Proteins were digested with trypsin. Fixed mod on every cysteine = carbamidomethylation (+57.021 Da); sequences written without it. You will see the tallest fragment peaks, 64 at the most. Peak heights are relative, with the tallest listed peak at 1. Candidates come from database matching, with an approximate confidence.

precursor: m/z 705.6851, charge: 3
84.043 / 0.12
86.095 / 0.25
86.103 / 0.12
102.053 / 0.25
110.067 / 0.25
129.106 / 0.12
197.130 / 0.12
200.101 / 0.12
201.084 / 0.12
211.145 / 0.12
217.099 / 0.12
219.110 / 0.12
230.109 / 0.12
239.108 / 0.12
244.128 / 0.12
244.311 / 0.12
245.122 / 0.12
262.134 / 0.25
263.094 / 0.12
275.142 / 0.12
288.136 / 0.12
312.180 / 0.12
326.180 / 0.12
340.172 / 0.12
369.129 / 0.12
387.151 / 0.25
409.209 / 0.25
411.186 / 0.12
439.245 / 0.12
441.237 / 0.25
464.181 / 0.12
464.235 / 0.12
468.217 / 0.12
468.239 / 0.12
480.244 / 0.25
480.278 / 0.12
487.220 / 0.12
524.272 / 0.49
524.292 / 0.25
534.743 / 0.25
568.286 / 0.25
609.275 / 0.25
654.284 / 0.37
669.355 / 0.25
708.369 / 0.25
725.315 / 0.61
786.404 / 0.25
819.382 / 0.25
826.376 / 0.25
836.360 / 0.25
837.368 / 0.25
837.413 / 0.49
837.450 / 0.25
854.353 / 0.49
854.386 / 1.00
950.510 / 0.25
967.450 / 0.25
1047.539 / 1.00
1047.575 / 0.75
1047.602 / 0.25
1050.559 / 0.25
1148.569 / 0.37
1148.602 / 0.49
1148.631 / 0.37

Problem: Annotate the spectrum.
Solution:
y9	1047.54
b7	725.32
y9++	524.27
y7	837.41
b8	854.35
b6	654.28
y10	1148.57
L/I immonium	86.10
int. GEAE	387.15
y3	409.21
int. EITP	441.24
y4	480.24
b10++	534.74
y6	708.37
y7-H2O	819.38
b8-H2O	836.36
b8-H2O 13C	837.37
b9	967.45
E-H2O immonium	84.04
y2-H2O	244.13
b4	468.22

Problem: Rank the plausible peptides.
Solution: HTTQGEAEITPLEVEAFDK [confident]

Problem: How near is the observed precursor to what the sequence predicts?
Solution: A theoretical m/z of 705.6795 puts the error at +7.9 ppm.

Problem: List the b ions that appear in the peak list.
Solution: b4, b6, b7, b8, b9 and b10.

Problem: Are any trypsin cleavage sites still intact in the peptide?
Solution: Count: 0.